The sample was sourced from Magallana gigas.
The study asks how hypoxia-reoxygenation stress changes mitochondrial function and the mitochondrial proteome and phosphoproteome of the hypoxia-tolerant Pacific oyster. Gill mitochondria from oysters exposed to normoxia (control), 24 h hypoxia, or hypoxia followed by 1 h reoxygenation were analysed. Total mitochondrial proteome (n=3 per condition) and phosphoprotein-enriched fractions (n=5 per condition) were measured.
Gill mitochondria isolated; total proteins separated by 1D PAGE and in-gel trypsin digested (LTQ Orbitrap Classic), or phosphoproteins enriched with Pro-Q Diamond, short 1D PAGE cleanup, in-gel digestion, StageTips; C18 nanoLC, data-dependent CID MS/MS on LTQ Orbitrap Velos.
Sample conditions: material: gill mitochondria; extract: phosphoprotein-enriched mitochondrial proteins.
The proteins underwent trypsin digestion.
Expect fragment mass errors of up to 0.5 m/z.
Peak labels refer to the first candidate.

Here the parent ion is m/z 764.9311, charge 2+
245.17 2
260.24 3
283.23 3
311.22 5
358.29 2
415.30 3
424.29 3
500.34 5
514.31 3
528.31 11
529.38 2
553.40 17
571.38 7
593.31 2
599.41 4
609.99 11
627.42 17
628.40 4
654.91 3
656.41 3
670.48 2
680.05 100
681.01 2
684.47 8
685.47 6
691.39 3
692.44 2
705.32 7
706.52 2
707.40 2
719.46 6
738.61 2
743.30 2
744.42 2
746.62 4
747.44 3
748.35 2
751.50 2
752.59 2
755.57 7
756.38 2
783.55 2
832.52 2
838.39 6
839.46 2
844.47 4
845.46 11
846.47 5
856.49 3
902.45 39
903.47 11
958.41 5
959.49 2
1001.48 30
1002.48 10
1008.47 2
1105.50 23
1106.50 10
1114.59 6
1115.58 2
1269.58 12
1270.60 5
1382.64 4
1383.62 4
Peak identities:
260.24 y_2 +LK
571.38 y_5 +PTI
845.46 y_7 +C[Carbamidomethyl]N
902.45 y_8 +G
1001.48 y_9 +V
1114.59 y_10 +I
680.05 y_12^2+ +PF
415.30 b_4
528.31 b_5 +I
627.42 b_6 +V
684.47 b_7 +G
844.47 b_8 +C[Carbamidomethyl]
958.41 b_9 +N
1269.58 b_12 +PTI
1382.64 b_13 +L
553.40 y_5-H2O
500.34 a_5
599.41 a_6
656.41 a_7
529.38 b_5 isotope
628.40 b_6 isotope
846.47 y_7 isotope
903.47 y_8 isotope
959.49 b_9 isotope
1002.48 y_9 isotope
1115.58 y_10 isotope
1270.60 b_12 isotope
1383.62 b_13 isotope
First choice: GLPFIVGC[Carbamidomethyl]NPTILK
Match probability: 99%
Also possible: nothing close
Precursor mass error: -0.4 ppm | Share of listed intensity explained: 70% | Backbone bonds with an ion: 9 of 13 | Observed mass: 1527.848 Da